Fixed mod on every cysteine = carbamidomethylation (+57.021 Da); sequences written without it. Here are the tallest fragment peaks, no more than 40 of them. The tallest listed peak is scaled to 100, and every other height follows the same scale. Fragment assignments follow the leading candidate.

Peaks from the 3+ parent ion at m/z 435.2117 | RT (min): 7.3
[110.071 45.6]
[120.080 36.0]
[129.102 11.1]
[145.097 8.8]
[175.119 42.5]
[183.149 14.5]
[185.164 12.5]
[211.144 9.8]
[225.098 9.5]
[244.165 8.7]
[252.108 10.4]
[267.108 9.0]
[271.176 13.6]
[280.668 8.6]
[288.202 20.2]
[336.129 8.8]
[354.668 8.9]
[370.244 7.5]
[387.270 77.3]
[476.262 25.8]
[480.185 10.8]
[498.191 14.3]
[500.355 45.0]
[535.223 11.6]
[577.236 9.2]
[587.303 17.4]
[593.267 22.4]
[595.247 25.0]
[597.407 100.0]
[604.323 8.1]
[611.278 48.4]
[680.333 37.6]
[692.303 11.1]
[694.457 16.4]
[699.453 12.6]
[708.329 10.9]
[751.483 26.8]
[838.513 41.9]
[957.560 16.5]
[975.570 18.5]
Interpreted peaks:
175.119  y1 +R
288.202  y2 +L
476.262  y4 +GM
604.323  y5 +Q
252.108  b2 +NH
271.176  y2-17
535.223  b5-18
110.071  Imm-H
120.080  Imm-F
Rank 1: NHETAFQGMLR [confident]
PTMs: none
Explained intensity: 24%
Bonds covered: 5 of 10
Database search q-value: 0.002
Precursor neutral mass: 1302.613 Da

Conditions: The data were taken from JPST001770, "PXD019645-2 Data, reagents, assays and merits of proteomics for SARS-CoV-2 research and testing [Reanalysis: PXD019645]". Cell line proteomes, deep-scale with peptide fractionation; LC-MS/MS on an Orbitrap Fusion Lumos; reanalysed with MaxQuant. Cleavage enzyme: trypsin. Mass spectrometer used: Orbitrap Fusion Lumos.